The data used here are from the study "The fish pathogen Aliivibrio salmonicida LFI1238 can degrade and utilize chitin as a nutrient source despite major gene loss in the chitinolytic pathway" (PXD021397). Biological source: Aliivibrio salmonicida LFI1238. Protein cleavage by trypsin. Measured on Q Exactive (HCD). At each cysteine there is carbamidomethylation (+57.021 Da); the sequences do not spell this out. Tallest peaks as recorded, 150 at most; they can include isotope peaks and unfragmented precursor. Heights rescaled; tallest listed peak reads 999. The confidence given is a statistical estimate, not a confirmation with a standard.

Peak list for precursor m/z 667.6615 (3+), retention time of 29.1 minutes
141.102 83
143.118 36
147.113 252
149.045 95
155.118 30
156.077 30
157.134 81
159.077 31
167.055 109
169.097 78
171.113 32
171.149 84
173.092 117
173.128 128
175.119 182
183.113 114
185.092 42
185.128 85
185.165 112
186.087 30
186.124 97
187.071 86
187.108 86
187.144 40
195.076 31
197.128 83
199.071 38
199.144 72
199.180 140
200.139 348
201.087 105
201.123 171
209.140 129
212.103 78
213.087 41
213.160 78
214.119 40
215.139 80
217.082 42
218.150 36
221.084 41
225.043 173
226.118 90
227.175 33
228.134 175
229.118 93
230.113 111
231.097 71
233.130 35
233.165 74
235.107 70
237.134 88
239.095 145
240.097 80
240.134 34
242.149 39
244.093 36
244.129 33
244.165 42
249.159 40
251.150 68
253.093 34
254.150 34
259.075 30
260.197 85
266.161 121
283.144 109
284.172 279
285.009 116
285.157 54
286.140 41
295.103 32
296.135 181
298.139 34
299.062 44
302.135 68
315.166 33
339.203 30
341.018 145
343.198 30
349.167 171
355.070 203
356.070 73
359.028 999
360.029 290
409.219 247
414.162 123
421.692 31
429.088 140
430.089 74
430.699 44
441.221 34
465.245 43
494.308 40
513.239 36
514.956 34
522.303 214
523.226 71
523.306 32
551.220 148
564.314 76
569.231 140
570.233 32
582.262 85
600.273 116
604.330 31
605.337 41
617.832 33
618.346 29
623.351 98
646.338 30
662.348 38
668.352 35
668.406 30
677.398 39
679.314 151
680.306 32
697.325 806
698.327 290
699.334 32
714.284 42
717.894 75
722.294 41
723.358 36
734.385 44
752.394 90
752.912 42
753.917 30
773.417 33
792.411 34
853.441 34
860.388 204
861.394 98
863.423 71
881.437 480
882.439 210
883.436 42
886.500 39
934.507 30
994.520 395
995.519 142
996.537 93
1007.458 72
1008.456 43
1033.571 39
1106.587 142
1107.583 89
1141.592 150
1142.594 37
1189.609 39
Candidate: TGHLITEELFYPSNDHK
Certainty: very high, 99%
Mods: none
Elemental formula: C90H133N23O29
Calculated monoisotopic mass: 1999.9640 Da
Precursor mass error: -0.6 ppm
Intensity explained: 39%
Cleavages seen: 14 of 16
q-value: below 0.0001
Protein: ATP-dependent RNA helicase RhlB (rhlB, B6EPA4)
Position in protein: 227-243
Species: Aliivibrio salmonicida
Observed mass: 1999.963 Da
Order not shown by the fragments: T1-G2, N14-D15
Peak identities:
mz,ion
147.113,y1+
159.077,b2+
266.161,y2-H2O+
284.172,y2+
296.135,b3+
349.167,y6++
409.219,b4+
414.162,PSND internal
421.692,y7-H2O++
430.699,y7++
441.221,b8++
494.308,a5+
513.239,y4+
522.303,b5+
523.306,b5+ isotope
551.220,PSNDH internal
582.262,y5-H2O+
600.273,y5+
605.337,b6-H2O+
623.351,b6+
679.314,y6-H2O+
680.306,y6-NH3+
697.325,y6+
698.327,y6+ isotope
699.334,y6+ 2nd isotope
734.385,b7-H2O+
752.394,b7+
853.441,a8+
860.388,y7+
861.394,y7+ isotope
863.423,b8-H2O+
881.437,b8+
882.439,b8+ isotope
883.436,b8+ 2nd isotope
994.520,b9+
995.519,b9+ isotope
1007.458,y8+
1008.456,y8+ isotope
1141.592,b10+
1142.594,b10+ isotope